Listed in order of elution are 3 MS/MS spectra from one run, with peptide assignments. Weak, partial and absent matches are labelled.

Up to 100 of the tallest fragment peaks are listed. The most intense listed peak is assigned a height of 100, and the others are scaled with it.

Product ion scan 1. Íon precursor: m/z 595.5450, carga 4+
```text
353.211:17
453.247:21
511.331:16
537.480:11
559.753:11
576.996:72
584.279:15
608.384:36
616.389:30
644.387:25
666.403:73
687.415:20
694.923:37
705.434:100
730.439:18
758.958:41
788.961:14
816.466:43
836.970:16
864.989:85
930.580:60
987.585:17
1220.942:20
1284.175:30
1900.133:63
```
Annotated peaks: no ion series assigned
Ranking: no reliable match

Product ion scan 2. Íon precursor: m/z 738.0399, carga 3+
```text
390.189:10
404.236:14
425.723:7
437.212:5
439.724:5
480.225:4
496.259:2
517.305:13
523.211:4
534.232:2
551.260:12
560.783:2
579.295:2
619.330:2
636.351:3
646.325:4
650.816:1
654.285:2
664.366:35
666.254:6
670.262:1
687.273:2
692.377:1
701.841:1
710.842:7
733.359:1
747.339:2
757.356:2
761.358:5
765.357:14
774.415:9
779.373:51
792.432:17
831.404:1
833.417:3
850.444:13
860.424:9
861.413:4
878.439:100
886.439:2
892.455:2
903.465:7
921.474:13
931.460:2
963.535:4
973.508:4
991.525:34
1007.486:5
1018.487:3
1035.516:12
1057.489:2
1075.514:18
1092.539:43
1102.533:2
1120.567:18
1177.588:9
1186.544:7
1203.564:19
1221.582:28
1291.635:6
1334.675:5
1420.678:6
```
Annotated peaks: no ion series assigned
Ranking: no reliable match

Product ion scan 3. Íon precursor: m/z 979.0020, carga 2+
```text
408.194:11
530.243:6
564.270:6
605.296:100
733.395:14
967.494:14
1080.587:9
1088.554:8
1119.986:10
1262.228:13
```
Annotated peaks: y6 = 605.296 | y7 +K = 733.395 | y9 +AY = 967.494 | y10 +I = 1080.587 | b4 = 530.243
Ranking:
  QVQC[+71.0371]ISFIAYKPPSFTG (confidence 90%)
Organism: Arabidopsis thaliana

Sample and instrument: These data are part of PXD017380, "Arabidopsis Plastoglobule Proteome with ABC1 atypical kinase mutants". organism=Arabidopsis thaliana. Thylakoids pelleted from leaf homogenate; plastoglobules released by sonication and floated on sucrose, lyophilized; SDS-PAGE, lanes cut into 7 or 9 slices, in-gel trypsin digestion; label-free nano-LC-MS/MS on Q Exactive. Experimental condition: strain: Col-0; time: 2.5 weeks growth; medium: soil, 16 hour photoperiod. Enzymatic digestion was performed using trypsin. The experiment used Q Exactive as its mass spectrometer.